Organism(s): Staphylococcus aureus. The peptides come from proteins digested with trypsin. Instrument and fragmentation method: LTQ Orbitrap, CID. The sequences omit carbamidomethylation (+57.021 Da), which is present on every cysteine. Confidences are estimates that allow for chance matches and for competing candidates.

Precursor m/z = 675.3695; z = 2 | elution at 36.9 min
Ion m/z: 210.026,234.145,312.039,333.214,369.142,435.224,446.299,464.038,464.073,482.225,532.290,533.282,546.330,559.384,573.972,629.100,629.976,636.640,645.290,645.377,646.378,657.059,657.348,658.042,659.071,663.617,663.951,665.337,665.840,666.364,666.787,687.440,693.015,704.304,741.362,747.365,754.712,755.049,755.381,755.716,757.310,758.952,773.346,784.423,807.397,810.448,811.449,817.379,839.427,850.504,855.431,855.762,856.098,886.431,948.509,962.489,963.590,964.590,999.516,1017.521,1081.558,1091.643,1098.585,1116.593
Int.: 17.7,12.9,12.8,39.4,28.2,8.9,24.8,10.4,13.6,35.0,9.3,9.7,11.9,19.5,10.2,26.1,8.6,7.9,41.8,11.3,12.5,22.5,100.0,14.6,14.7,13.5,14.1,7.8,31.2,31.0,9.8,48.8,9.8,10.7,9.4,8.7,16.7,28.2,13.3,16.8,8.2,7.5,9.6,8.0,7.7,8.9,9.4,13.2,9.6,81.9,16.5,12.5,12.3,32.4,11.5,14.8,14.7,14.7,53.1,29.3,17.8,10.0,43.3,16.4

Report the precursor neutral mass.
1348.724 Da, where the mass equals 2 times (m/z − 1.00728).

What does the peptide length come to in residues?
11 amino acid residues.

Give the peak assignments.
y7 at 850.50, b8-H2O at 999.52, y6 at 687.44, b9-H2O at 1098.59, b5-H2O at 645.29, y3 at 333.21, b4-H2O at 482.23, b7-H2O at 886.43, prec-H2O 2+ at 666.36, b8 at 1017.52, b3-H2O at 369.14, y4 at 446.30, y5 at 559.38, b9 at 1116.59, y8 at 963.59, y8 M+1 at 964.59, y2 at 234.15, y9 2+ at 546.33, y9 at 1091.64, b6-H2O at 773.35

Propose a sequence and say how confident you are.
{"EEQLYQLIVSK": "99%"}

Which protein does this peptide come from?
DNA mismatch repair protein MutL (mutL, P65491), residues 310 to 320.

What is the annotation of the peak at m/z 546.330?
m/z 546.330 corresponds to y9 2+, i.e. the last 9 residues (QLYQLIVSK), charge 2+.

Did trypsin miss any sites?
None.